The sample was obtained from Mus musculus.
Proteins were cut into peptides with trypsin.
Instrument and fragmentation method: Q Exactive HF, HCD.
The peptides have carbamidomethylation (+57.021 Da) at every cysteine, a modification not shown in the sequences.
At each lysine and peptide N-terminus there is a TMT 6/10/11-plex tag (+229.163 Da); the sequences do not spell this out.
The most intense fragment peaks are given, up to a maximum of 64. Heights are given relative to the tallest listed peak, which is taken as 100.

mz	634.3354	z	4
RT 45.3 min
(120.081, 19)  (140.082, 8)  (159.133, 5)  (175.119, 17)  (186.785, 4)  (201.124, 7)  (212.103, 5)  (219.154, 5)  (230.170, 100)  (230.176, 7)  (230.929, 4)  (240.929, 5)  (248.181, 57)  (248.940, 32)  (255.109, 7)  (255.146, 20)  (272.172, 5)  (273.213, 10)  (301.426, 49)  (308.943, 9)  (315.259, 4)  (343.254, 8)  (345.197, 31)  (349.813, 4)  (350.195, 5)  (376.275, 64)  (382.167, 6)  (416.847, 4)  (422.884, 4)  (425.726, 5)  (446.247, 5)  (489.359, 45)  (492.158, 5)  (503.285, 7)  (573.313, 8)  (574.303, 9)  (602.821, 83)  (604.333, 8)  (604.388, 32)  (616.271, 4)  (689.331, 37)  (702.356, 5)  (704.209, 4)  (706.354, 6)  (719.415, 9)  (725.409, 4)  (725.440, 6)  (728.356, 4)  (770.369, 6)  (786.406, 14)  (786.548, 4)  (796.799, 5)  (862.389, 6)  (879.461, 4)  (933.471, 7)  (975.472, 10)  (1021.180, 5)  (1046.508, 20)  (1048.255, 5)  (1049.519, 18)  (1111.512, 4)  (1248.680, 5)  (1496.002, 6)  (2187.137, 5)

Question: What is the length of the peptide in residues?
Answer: 17 residues in total.

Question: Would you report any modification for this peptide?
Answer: No reportable modification.

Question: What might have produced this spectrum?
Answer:
1. DTQDRLQDRDTEIDDLK (0.99)

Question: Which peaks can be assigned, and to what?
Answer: 230.170 intact tag | 376.275 y1 | 489.359 y2 | 689.331 b4 | 604.388 y3 | 345.197 b1 | 574.303 b3 | 719.415 y4 | 446.247 b2 | 728.356 b10-NH3++

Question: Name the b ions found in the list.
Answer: b1, b2, b3 and b4.

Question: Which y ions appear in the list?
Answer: y1, y2, y3 and y4.

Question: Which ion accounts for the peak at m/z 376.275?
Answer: The peak at m/z 376.275 is y1: the last residue (K), charge 1+.

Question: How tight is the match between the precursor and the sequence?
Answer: Computed m/z 634.3329, giving +3.9 ppm error.